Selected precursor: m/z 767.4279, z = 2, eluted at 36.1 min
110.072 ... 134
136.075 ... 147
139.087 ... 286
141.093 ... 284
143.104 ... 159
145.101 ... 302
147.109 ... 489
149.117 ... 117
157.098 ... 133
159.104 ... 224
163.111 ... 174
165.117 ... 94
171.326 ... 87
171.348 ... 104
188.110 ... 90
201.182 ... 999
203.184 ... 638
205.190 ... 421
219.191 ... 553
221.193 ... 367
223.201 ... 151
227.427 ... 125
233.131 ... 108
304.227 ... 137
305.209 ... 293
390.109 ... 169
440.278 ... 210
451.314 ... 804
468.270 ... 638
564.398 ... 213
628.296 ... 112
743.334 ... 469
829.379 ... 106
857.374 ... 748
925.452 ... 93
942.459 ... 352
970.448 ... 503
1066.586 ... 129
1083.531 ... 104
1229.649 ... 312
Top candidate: (+304.21)-YC(+57.02)DNLLK(+304.21)
Chance of being right: 0.99
Modifications: an iTRAQ 8-plex tag on the N-terminus, carbamidomethylation on C2 and an iTRAQ 8-plex tag on K7
Chemical formula: C54[13C]14H112N16[15N]2O19S
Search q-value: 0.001
Precursor neutral mass: 1532.841 Da
Residues whose order the peaks leave open: none
Peak annotations: y1 451.314, y2 564.398, y6 1066.586, b1 468.270, b2 628.296, b3 743.334, b4 857.374, b5 970.448, b6 1083.531, a1 440.278, a4 829.379, a5 942.459, Imm-Y 136.075, tag ion 305.209

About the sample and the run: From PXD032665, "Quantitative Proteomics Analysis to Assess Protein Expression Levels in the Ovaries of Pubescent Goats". The analysed material came from Capra hircus. Sample details: strain: Anhui white goat; material: ovary; itraq mix: prepubertal and pubertal ovaries. Proteins were cut into peptides with trypsin. The mass spectrometer was Q Exactive HF.